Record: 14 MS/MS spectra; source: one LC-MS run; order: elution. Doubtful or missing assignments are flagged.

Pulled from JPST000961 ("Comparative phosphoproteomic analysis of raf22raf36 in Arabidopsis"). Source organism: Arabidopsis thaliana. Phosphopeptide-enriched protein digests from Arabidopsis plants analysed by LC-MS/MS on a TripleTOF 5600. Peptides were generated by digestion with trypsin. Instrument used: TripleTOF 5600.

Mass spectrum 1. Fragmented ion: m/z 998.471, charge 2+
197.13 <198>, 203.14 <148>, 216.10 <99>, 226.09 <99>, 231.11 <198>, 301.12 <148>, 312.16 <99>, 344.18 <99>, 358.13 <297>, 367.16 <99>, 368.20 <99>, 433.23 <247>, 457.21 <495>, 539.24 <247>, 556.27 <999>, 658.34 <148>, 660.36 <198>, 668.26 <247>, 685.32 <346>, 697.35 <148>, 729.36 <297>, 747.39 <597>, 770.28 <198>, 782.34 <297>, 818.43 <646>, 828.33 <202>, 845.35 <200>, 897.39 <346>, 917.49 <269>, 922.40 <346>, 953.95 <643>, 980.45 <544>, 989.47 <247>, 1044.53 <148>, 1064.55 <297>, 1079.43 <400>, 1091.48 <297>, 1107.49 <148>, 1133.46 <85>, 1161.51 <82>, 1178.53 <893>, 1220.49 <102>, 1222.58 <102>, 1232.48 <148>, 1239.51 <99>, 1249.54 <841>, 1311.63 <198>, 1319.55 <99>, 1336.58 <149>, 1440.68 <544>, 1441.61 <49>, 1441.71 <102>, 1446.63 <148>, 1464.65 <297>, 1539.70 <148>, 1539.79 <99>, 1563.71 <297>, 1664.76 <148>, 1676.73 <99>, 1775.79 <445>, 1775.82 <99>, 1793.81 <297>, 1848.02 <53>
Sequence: GDANVVEC(+57.02)SFVASQVTELA
Posterior probability: 99%
Theoretical neutral mass: 1994.9255 Da; Bonds covered: 14 of 18
Matched peaks:
* 216.10 = a3
* 226.09 = b3-H2O
* 301.12 = int. DAN
* 344.18 = int. TEL
* 358.13 = b4
* 433.23 = y4
* 457.21 = b5
* 539.24 = b6-NH3
* 556.27 = b6
* 660.36 = y6
* 685.32 = b7
* 747.39 = y7
* 818.43 = y8
* 828.33 = b8-NH3
* 845.35 = b8
* 917.49 = y9
* 989.47 = prec-H2O^2
* 1064.55 = y10
* 1079.43 = b10
* 1161.51 = b11-NH3
* 1178.53 = b11
* 1249.54 = b12
* 1311.63 = y12
* 1319.55 = b13-NH3
* 1336.58 = b13
* 1440.68 = y13
* 1446.63 = b14-H2O
* 1464.65 = b14
* 1563.71 = b15
* 1664.76 = b16
* 1775.79 = b17-H2O
* 1793.81 = b17

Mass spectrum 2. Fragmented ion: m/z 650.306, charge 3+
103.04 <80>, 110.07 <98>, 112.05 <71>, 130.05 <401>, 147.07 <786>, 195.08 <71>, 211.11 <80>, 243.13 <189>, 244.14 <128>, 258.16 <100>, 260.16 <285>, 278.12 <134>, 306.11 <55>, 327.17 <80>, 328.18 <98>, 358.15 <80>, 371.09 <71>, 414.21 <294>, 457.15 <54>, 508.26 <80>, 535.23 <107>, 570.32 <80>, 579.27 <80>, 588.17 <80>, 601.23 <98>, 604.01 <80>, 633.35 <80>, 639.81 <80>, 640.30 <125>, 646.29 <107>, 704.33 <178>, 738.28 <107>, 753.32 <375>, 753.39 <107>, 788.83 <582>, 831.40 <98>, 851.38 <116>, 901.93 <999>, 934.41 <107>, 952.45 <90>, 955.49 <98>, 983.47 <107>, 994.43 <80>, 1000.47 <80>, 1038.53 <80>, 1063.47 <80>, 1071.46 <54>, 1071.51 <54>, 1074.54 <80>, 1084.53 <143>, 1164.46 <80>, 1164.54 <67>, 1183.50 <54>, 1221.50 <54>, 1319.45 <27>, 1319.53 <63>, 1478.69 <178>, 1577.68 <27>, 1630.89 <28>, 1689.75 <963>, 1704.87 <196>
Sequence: TRSS(+79.97)PELTETHGEALLQ
Posterior probability: 75%
Alternatives: TRS(+79.97)SPELTETHGEALLQ (prob. 20%)
Too few site-determining ions to place the modification firmly.
Matched peaks, taking the likeliest candidate:
* 110.07 = imm H
* 130.05 = y1-NH3
* 147.07 = y1
* 243.13 = y2-NH3
* 244.14 = int. RS
* 258.16 = b2
* 260.16 = y2
* 414.21 = b4-H3PO4
* 639.81 = b12-H3PO4^2
* 640.30 = b6-H3PO4
* 704.33 = b13-H3PO4^2
* 738.28 = b6
* 753.32 = b13^2
* 753.39 = b7-H3PO4
* 788.83 = b14^2
* 851.38 = b7
* 901.93 = b16^2
* 934.41 = b8-H2O
* 983.47 = b9-H3PO4
* 1063.47 = b9-H2O
* 1084.53 = b10-H3PO4
* 1478.69 = b14-H3PO4
* 1689.75 = b15
* 1704.87 = b16-H3PO4

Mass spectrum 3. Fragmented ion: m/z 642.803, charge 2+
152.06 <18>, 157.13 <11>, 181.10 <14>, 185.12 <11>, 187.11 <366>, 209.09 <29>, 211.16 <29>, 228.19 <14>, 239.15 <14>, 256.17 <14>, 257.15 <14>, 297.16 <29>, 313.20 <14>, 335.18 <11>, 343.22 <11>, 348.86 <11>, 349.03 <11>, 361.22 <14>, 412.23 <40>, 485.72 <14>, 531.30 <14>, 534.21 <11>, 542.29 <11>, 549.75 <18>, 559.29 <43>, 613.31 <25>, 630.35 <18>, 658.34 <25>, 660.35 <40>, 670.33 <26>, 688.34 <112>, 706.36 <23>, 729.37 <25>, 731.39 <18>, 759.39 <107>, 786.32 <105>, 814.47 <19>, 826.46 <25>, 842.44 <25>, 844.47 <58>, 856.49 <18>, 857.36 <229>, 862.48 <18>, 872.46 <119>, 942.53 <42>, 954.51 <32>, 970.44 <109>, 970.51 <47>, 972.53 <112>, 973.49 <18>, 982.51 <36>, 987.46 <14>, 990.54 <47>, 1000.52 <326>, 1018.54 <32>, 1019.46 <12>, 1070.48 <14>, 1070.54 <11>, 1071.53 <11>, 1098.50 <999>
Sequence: RVSS(+79.97)FEALQPA
Posterior probability: 55%
Alternatives: RVS(+79.97)SFEALQPA (prob. 40%)
Too few site-determining ions to place the modification firmly.
Matched peaks, taking the likeliest candidate:
* 187.11 = y2
* 239.15 = b2-NH3
* 256.17 = b2
* 297.16 = y3-H2O
* 412.23 = b4-H3PO4
* 485.72 = b8^2
* 549.75 = b9^2
* 688.34 = b6-H3PO4
* 759.39 = b7-H3PO4
* 786.32 = b6
* 857.36 = b7
* 872.46 = b8-H3PO4
* 970.44 = b8
* 1000.52 = b9-H3PO4
* 1098.50 = b9

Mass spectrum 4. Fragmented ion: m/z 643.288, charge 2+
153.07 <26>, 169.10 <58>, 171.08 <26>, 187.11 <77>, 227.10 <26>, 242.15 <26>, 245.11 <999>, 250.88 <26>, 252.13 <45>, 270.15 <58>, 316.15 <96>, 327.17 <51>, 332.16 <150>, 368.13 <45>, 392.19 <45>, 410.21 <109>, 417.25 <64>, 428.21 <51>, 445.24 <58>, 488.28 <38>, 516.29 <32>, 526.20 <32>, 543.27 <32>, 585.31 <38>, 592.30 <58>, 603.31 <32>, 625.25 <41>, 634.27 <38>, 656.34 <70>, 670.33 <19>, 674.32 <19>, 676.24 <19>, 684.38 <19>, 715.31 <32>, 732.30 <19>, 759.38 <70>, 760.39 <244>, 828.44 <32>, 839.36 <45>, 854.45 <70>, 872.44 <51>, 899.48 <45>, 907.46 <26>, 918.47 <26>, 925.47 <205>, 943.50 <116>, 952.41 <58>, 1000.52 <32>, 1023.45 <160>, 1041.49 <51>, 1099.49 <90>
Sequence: S(+79.97)TVGTPAYIAPE
Posterior probability: 65%
Alternatives: ST(+79.97)VGTPAYIAPE (prob. 30%)
Too few site-determining ions to place the modification firmly.
Matched peaks, taking the likeliest candidate:
* 169.10 = int. PA
* 171.08 = b2-H3PO4
* 227.10 = y2-H2O
* 245.11 = y2
* 270.15 = b3-H3PO4
* 316.15 = y3
* 327.17 = b4-H3PO4
* 368.13 = b3
* 428.21 = b5-H3PO4
* 526.20 = b5
* 592.30 = y5
* 759.38 = b8-H3PO4
* 760.39 = y7
* 872.44 = b9-H3PO4
* 918.47 = y9
* 943.50 = b10-H3PO4
* 952.41 = b9-H2O
* 1023.45 = b10-H2O
* 1041.49 = b10

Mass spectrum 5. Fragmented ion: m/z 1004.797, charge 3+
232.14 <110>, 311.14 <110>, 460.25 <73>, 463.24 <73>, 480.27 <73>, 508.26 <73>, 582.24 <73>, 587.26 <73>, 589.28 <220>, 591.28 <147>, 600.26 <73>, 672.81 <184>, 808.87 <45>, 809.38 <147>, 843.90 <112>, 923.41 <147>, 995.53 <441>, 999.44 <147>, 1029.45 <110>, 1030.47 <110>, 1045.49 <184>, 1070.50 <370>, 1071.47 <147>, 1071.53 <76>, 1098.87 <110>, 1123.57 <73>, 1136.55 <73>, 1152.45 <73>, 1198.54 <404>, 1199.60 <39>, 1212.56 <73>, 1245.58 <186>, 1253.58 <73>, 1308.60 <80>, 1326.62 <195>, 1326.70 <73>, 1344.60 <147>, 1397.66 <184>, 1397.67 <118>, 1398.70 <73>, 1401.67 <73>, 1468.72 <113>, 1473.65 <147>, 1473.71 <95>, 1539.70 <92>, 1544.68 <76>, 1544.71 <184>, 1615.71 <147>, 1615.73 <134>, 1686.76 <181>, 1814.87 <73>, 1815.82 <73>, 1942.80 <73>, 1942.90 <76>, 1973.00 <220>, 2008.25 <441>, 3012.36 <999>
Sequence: GFGFVTM(+15.99)SSVSEVEAAAQQFNGYELDGR
Posterior probability: 90%
Theoretical neutral mass: 3011.3607 Da; Bonds covered: 12 of 27
Matched peaks:
* 232.14 = y2
* 460.25 = y4
* 508.26 = b5
* 591.28 = b6-H2O
* 809.38 = y7
* 923.41 = y8
* 1070.50 = y9
* 1198.54 = y10
* 1308.60 = y11-H2O
* 1326.62 = y11
* 1344.60 = b13
* 1397.66 = y12
* 1473.65 = b14
* 1539.70 = y14
* 1544.68 = b15
* 1615.73 = b16
* 1686.76 = b17
* 1942.90 = b19
* 3012.36 = prec

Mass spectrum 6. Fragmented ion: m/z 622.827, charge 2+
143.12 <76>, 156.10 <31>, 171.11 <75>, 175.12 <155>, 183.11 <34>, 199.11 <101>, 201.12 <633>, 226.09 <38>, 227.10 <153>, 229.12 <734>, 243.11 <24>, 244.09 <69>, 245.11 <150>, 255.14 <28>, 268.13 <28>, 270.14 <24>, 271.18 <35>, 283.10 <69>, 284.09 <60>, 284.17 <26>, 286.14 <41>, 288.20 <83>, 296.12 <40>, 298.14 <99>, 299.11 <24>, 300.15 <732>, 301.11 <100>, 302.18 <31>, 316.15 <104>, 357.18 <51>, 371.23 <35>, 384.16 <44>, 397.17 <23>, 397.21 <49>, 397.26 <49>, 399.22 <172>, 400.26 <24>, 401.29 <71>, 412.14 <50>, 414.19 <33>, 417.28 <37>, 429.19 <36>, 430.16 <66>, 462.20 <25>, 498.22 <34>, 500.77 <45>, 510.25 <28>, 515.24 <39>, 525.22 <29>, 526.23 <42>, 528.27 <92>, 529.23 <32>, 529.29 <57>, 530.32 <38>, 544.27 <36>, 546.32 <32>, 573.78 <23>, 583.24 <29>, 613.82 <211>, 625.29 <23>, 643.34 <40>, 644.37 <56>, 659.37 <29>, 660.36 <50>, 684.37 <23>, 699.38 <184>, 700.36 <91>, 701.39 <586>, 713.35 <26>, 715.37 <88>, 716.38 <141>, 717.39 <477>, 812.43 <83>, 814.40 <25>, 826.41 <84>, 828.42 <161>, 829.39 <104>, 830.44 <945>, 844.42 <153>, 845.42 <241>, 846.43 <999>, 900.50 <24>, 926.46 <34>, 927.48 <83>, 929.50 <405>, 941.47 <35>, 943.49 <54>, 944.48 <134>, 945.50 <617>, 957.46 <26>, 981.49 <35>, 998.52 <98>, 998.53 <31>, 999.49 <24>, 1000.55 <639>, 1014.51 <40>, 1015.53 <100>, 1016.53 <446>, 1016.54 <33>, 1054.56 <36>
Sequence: EGIVGEAGPMKR isolated at M+1
Posterior probability: 45%
Alternatives: EGIVEGAGPMKR isolated at M+1 (prob. 45%)
The peaks leave doubt about the order of one residue pair.
Matched peaks, taking the likeliest candidate:
* 175.12 = y1
* 300.15 = b3
* 371.23 = a4
* 399.22 = b4
* 529.29 = y10^2
* 659.37 = y6
* 660.36 = y6 iso1
* 713.35 = b8
* 828.42 = y8-NH3
* 845.42 = y8
* 846.43 = y8 iso1
* 927.48 = y9-NH3
* 944.48 = y9

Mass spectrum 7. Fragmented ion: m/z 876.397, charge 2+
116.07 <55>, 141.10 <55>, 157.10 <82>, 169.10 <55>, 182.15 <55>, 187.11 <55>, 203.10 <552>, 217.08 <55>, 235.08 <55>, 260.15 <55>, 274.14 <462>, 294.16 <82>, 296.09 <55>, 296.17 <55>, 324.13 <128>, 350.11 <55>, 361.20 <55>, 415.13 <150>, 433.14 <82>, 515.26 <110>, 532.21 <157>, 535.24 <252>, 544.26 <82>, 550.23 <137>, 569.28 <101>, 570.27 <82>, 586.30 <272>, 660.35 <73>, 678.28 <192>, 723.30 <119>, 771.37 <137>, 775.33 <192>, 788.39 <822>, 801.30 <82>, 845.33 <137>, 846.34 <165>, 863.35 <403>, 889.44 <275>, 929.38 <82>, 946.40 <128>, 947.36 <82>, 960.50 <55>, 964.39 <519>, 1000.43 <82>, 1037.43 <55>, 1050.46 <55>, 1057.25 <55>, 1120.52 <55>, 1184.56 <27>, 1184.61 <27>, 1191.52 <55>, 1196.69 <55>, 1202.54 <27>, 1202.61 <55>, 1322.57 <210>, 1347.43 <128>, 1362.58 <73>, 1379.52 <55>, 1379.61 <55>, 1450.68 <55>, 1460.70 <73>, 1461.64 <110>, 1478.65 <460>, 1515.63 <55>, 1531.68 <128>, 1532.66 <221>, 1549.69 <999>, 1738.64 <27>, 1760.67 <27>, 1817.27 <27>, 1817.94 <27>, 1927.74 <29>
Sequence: DM(+15.99)STVQNATPFNGVAPS
Posterior probability: 99%
Theoretical neutral mass: 1750.7832 Da; Bonds covered: 8 of 16
Matched peaks:
* 169.10 = int. AP
* 203.10 = y2
* 235.08 = a2
* 274.14 = y3
* 350.11 = b3
* 433.14 = b4-H2O
* 532.21 = b5-H2O
* 586.30 = int. PFNGVA
* 678.28 = b6
* 771.37 = y8-NH3
* 788.39 = y8
* 845.33 = b8-H2O
* 846.34 = b8-NH3
* 863.35 = b8
* 889.44 = y9
* 946.40 = b9-H2O
* 947.36 = b9-NH3
* 964.39 = b9
* 1184.56 = y12-H2O
* 1322.57 = b12
* 1362.58 = b13-NH3
* 1379.61 = b13
* 1461.64 = b14-NH3
* 1478.65 = b14
* 1531.68 = b15-H2O
* 1532.66 = b15-NH3
* 1549.69 = b15

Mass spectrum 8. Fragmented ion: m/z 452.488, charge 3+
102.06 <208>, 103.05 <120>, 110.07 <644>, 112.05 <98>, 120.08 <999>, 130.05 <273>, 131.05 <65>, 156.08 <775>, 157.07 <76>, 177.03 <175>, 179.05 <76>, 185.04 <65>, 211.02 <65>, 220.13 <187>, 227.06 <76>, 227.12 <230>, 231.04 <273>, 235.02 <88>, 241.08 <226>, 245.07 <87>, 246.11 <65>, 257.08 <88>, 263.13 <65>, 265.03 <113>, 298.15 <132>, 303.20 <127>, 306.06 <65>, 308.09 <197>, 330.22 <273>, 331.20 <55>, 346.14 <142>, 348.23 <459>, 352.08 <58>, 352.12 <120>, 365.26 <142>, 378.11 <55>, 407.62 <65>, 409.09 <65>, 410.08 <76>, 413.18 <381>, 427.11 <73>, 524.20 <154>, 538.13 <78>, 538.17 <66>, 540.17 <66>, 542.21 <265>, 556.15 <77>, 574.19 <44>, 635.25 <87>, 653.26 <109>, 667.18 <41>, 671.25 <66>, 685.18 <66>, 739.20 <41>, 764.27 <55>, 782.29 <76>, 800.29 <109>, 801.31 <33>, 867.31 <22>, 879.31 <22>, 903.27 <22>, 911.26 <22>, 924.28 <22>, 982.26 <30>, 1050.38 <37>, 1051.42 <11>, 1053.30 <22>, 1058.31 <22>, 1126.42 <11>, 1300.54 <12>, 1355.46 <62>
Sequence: FC(+305.07)EEEDAAH
Posterior probability: 90%
Theoretical neutral mass: 1354.4442 Da; Bonds covered: 7 of 8
Matched peaks:
* 102.06 = imm E
* 110.07 = imm H
* 120.08 = imm F
* 156.08 = y1
* 227.12 = y2
* 298.15 = y3
* 413.18 = y4
* 524.20 = y5-H2O
* 538.13 = int. C(+305.07)E
* 542.21 = y5
* 556.15 = b2
* 653.26 = y6-H2O
* 667.18 = b3-H2O
* 671.25 = y6
* 685.18 = b3
* 782.29 = y7-H2O
* 800.29 = y7
* 1058.31 = b6

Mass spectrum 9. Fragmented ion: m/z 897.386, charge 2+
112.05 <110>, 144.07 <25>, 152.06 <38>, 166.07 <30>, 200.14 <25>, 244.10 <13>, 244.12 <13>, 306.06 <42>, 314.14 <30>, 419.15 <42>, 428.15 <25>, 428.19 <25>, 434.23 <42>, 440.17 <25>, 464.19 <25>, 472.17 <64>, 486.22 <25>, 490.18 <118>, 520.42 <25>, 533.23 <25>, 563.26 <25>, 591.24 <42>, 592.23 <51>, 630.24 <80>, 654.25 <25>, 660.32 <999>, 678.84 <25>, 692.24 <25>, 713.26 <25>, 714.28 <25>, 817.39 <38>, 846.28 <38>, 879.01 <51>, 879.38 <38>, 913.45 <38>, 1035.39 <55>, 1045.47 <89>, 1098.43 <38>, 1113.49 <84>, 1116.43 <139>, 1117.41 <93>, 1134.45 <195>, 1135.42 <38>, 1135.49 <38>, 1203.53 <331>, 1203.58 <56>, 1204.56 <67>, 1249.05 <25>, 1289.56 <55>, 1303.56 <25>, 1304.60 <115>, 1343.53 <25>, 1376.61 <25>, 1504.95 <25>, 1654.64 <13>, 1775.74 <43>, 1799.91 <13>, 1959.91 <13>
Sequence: DTSDATGTDNGVPESAEK
Posterior probability: 90%
Theoretical neutral mass: 1792.7599 Da; Bonds covered: 8 of 17
Matched peaks:
* 419.15 = b4
* 434.23 = y4
* 472.17 = b5-H2O
* 490.18 = b5
* 563.26 = y5
* 630.24 = b7-H2O
* 660.32 = y6
* 1035.39 = b11
* 1045.47 = y10
* 1116.43 = b12-H2O
* 1117.41 = b12-NH3
* 1134.45 = b12
* 1203.53 = y12
* 1304.60 = y13
* 1343.53 = b14-NH3

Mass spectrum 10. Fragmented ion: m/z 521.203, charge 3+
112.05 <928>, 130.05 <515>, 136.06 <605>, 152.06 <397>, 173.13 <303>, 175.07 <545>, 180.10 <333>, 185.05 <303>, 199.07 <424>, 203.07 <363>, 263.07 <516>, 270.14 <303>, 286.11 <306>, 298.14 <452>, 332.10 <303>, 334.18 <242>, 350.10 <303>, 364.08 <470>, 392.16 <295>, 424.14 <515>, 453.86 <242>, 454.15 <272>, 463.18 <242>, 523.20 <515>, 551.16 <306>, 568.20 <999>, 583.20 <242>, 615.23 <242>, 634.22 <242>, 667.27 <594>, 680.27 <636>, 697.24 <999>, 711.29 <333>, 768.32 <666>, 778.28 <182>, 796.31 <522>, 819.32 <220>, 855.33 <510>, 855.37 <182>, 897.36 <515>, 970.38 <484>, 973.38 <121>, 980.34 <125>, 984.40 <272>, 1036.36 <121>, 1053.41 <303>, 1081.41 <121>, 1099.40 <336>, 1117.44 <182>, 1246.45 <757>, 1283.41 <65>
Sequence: DSIM(+15.99)DSTVNC(+305.07)R
Posterior probability: 90%
Theoretical neutral mass: 1560.5854 Da; Bonds covered: 8 of 10
Matched peaks:
* 175.07 = a2
* 185.05 = b2-H2O
* 203.07 = b2
* 298.14 = b3-H2O
* 463.18 = b4
* 583.20 = y2
* 680.27 = y9^2
* 697.24 = y3
* 796.31 = y4
* 897.36 = y5
* 984.40 = y6
* 1081.41 = y7-H2O
* 1099.40 = y7
* 1246.45 = y8

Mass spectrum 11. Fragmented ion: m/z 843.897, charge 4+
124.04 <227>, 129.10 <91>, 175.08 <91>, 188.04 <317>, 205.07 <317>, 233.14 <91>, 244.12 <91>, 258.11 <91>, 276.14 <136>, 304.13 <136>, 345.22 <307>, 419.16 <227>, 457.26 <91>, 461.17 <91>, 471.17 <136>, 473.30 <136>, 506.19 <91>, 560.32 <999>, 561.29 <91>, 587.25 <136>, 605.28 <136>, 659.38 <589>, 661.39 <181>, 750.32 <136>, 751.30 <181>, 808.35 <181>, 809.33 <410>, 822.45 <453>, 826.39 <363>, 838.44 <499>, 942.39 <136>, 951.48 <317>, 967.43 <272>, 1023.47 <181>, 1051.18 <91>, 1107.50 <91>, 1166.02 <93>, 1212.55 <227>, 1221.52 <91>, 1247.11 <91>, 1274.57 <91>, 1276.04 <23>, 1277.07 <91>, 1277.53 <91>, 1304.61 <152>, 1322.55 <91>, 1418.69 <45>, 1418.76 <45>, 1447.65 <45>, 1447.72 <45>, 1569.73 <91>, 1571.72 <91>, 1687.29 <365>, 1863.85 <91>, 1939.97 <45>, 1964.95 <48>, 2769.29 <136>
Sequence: GM(+15.99)VDSVFQAPM(+31.99)GTGTHHAVLSSYEYVSQGLR
Posterior probability: 30%
Matched peaks:
* 205.07 = b2
* 276.14 = a3
* 304.13 = b3
* 345.22 = y3
* 419.16 = b4
* 506.19 = b5
* 560.32 = y5
* 587.25 = b6-H2O
* 659.38 = y6
* 822.45 = y7
* 951.48 = y8
* 967.43 = b27^3
* 1247.11 = y23^2
* 1276.04 = b24^2

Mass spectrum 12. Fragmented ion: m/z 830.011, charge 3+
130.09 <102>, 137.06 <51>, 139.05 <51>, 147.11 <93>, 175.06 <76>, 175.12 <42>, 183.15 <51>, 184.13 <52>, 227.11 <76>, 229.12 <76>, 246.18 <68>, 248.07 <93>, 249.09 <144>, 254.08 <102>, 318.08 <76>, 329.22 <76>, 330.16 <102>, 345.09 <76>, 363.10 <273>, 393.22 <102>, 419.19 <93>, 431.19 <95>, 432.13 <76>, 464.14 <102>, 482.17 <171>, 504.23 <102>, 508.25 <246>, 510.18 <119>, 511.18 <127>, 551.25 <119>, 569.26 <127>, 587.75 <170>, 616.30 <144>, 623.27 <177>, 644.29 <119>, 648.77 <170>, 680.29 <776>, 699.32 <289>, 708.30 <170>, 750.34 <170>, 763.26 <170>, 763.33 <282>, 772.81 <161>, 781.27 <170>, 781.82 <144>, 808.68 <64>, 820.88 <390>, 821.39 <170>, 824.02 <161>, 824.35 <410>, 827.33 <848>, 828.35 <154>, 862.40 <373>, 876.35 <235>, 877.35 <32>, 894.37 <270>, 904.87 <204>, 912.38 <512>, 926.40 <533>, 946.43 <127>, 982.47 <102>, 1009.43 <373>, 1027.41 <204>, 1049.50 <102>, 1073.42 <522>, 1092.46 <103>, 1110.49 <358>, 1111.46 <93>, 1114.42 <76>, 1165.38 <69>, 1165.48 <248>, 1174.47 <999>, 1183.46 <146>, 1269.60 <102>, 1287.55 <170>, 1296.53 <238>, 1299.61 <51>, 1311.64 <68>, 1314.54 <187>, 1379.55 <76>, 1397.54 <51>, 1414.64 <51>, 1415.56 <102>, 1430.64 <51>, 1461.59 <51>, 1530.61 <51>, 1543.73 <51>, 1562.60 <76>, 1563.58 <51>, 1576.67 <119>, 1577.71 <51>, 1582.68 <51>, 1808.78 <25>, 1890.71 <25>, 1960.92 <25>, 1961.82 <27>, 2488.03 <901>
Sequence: C(+57.02)SDFSTTIDSSLTM(+31.99)VMGDDM(+15.99)VK
Posterior probability: 75%
Alternatives: C(+57.02)SDFSTTIDSSLTMVM(+31.99)GDDM(+15.99)VK (prob. 15%)
Too few site-determining ions to place the modification firmly.
Matched peaks, taking the likeliest candidate:
* 130.09 = y1-NH3
* 147.11 = y1
* 246.18 = y2
* 248.07 = b2
* 345.09 = b3-H2O
* 363.10 = b3
* 393.22 = y3
* 508.25 = y4
* 510.18 = b4
* 587.75 = y10^2
* 616.30 = y6-CH4SO
* 623.27 = y5
* 644.29 = y11^2
* 680.29 = y6
* 781.27 = b7-H2O
* 808.68 = prec-CH4SO^3
* 824.02 = prec-H2O^3
* 824.35 = prec-NH3^3
* 894.37 = b8-H2O
* 912.38 = b8
* 946.43 = y17^2
* 1027.41 = b9
* 1073.42 = y9
* 1110.49 = y10-CH4SO
* 1114.42 = b10
* 1174.47 = y10
* 1183.46 = b11-H2O
* 1287.55 = y11
* 1296.53 = b12-H2O
* 1314.54 = b12
* 1576.67 = y14
* 1808.78 = b16
* 1961.82 = y18-NH3
* 2488.03 = prec

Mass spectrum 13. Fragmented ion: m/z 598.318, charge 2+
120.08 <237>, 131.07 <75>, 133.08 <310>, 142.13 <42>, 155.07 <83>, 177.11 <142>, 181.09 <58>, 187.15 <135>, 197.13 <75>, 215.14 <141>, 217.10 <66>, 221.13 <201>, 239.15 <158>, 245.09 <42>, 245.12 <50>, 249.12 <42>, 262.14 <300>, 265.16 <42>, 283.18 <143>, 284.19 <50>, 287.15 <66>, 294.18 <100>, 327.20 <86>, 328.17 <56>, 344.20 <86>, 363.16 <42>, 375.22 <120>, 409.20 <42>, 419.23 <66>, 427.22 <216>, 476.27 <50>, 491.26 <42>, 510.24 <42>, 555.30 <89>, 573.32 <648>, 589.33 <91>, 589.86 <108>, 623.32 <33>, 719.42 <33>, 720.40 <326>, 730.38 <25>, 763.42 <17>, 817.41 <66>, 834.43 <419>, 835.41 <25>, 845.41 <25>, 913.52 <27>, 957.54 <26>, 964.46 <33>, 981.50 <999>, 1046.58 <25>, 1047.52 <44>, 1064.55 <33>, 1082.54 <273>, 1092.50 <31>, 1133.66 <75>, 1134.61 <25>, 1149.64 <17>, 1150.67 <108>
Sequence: ITFNFPTIDK
Posterior probability: 99%
Theoretical neutral mass: 1194.6285 Da; Bonds covered: 8 of 9
Matched peaks:
* 120.08 = imm F
* 187.15 = a2
* 197.13 = b2-H2O
* 215.14 = b2
* 221.13 = int. TF-CO
* 245.12 = y2-NH3
* 249.12 = int. TF
* 262.14 = y2
* 344.20 = b3-H2O
* 363.16 = int. TFN
* 375.22 = y3
* 427.22 = int. PTID
* 476.27 = y4
* 491.26 = y8^2
* 573.32 = y5
* 623.32 = b5
* 720.40 = y6
* 817.41 = y7-NH3
* 834.43 = y7
* 964.46 = y8-NH3
* 981.50 = y8
* 1064.55 = y9-H2O
* 1082.54 = y9

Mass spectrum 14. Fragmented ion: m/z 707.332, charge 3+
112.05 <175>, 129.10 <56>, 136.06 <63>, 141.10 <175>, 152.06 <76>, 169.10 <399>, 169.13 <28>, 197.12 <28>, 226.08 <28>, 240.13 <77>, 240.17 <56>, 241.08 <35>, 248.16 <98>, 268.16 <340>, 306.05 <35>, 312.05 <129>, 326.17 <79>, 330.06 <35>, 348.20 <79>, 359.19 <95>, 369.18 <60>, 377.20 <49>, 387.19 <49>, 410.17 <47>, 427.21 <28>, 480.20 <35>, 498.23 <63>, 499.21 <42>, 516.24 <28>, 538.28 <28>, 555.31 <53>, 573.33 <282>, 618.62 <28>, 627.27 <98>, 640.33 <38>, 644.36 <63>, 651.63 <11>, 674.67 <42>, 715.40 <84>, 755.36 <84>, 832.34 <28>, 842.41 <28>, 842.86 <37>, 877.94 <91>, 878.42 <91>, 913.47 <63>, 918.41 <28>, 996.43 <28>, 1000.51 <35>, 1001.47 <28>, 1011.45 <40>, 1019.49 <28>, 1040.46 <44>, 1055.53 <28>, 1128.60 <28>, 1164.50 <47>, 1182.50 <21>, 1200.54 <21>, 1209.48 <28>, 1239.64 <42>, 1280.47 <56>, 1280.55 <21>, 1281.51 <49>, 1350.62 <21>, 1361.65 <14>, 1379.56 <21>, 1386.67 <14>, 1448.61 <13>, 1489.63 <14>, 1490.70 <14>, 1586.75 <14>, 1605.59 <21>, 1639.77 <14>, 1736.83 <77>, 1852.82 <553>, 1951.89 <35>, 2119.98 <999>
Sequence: PAVPAAEEEKSS(+79.97)EAAPVETK
Posterior probability: 90%
Alternatives: PAVPAAEEEKS(+79.97)SEAAPVETK (prob. 5%)
Too few site-determining ions to place the modification firmly.
Theoretical neutral mass: 2118.9722 Da; Bonds covered: 9 of 19
Matched peaks, taking the likeliest candidate:
* 129.10 = y1-H2O
* 141.10 = a2
* 169.10 = b2
* 240.17 = a3
* 248.16 = y2
* 268.16 = b3
* 359.19 = y3-H2O
* 369.18 = int. PAAE
* 377.20 = y3
* 555.31 = y5-H2O
* 573.33 = y5
* 627.27 = int. PAAEEE
* 644.36 = y6
* 674.67 = prec-H3PO4^3
* 715.40 = y7
* 842.86 = y15^2
* 877.94 = y17-H3PO4^2
* 913.47 = y9-H3PO4
* 918.41 = y17-NH3^2
* 1000.51 = y10-H3PO4
* 1011.45 = y9
* 1128.60 = y11-H3PO4
* 1386.67 = y13-H3PO4
* 1586.75 = y15-H3PO4
* 1852.82 = y17
* 1951.89 = y18
* 2119.98 = prec